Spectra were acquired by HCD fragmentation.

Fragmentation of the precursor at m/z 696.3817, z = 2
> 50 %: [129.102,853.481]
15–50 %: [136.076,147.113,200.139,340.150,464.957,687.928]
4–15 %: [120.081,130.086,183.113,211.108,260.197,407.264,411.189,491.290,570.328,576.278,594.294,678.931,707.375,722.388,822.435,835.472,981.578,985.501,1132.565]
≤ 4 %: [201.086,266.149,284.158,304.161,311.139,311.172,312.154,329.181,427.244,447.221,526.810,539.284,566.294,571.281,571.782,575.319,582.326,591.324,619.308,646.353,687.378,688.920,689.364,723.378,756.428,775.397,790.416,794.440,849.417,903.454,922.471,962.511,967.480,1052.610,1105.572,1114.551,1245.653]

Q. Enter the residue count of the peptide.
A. Residue count: 12.

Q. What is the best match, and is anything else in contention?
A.
1) (pyro)-QVEAKPSVYFIK, 99%

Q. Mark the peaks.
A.
- 147.11: y1
- 260.20: y2
- 407.26: y3
- 570.33: y4
- 756.43: y6
- 853.48: y7
- 427.24: y7^2+
- 981.58: y8
- 491.29: y8^2+
- 1052.61: y9
- 526.81: y9^2+
- 211.11: b2
- 340.15: b3
- 411.19: b4
- 539.28: b5
- 822.44: b8
- 985.50: b9
- 1132.57: b10
- 1245.65: b11
- 129.10: y1-H2O
- 130.09: y1-NH3
- 835.47: y7-H2O
- 582.33: y10-H2O^2+
- 619.31: b6-NH3
- 967.48: b9-H2O
- 1114.55: b10-H2O
- 183.11: a2
- 312.15: a3
- 794.44: a8
- 687.38: precursor-H2O^2+
- 200.14: internal AK
- 201.09: internal EA
- 266.15: internal PSV-H2O
- 284.16: internal PSV
- 311.14: internal YF
- 311.17: internal EAK-H2O
- 329.18: internal EAK
- 447.22: internal PSVY
- 594.29: internal PSVYF
- 707.38: internal PSVYFI
- 120.08: F immonium
- 136.08: Y immonium